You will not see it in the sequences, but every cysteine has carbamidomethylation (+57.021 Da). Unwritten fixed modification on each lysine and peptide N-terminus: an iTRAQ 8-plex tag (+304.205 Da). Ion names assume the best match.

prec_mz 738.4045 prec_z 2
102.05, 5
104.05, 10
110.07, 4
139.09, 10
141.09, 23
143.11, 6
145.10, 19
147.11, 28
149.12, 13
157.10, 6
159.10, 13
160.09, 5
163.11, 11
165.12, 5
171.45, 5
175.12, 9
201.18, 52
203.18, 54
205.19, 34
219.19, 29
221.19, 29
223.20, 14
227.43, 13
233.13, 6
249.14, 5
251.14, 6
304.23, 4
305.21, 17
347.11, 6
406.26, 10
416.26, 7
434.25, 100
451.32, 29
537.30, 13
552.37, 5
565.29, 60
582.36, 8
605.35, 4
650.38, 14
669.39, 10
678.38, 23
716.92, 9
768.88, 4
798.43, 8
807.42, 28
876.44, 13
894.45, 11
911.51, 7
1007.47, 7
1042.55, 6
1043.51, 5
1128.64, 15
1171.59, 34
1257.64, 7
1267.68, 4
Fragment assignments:
y1 451.32
y2 582.36
y3 669.39
y4 798.43
y5 911.51
y6 1042.55
b1 434.25
b2 565.29
b3 678.38
b4 807.42
b5 894.45
b5-18 876.44
b6-18 1007.47
a1 406.26
a2 537.30
a3 650.38
immonium E 102.05
immonium M 104.05
cleaved tag 305.21
Candidates:
1) EMIESMK	99%
Modified residues: only the fixed ones
Chemical formula: C49[13C]14H110N14[15N]2O19S2
Theoretical neutral mass: 1474.7985 Da
Precursor error: -2.7 ppm
Bonds covered: 6 of 6
Residues the ladder does not order: none

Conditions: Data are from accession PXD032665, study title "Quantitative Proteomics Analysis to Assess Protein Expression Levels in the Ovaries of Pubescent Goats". This one is from Capra hircus. The study compares ovarian protein abundance between prepubertal and pubertal goats of an indigenous breed to find proteins linked to puberty onset. Left ovaries from three prepubertal and three pubertal goats were labelled with iTRAQ, pooled and analysed together by LC-MS/MS. Sample details: strain: Anhui white goat; material: ovary; itraq mix: prepubertal and pubertal ovaries. The peptides come from proteins digested with trypsin. Note that the instrument was Q Exactive HF.